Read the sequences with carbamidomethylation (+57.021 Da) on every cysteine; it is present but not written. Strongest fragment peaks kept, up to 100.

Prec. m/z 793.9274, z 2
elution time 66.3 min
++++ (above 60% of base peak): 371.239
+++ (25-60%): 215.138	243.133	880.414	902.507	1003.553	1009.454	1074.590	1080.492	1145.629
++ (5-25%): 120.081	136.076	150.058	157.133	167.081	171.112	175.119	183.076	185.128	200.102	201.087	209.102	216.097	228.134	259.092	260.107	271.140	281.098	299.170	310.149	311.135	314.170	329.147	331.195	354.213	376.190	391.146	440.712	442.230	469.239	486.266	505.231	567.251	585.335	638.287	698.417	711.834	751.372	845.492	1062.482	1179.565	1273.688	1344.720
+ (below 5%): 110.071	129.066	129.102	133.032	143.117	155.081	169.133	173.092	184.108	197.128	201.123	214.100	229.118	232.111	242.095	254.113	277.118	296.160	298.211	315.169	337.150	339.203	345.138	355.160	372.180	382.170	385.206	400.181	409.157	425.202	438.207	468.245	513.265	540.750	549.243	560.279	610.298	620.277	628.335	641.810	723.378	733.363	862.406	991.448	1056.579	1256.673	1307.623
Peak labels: 120.081 immonium F, 155.081 int. AT-H2O, 169.133 int. PV-CO, 173.092 int. AT, 175.119 y1, 183.076 int. EA-H2O, 197.128 int. PV, 200.102 int. AQ, 201.087 int. EA, 215.138 a2, 243.133 b2, 271.140 int. AQA, 296.160 b3-H2O, 311.135 int. EAQ-H2O, 314.170 b3, 329.147 int. EAQ, 354.213 y3-NH3, 371.239 y3, 400.181 int. EAQA, 425.202 b4-NH3, 442.230 b4, 469.239 y4-NH3, 486.266 y4, 513.265 b5, 585.335 y5, 698.417 y6, 845.492 y7, 902.507 y8, 1003.553 y9, 1056.579 y10-H2O, 1074.590 y10, 1145.629 y11, 1273.688 y12, 1344.720 y13
Proposed peptide: LEAQAATGFLVDPVR - almost certain
Molecular formula: C71H115N19O22
Monoisotopic mass: 1585.8464 Da
Mass error: -3.9 ppm
Intensity explained: 51%
Protein's organism: Homo sapiens
Residues whose order the peaks leave open: L1-E2, P13-V14

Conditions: Taxonomy: Homo sapiens. Sample details: clinical group: rheumatoid arthritis; material: CD14+ monocytes; treatment: tocilizumab; time: 4 months; method: LC-MS/MS Q Exactive. Fragmentation: HCD.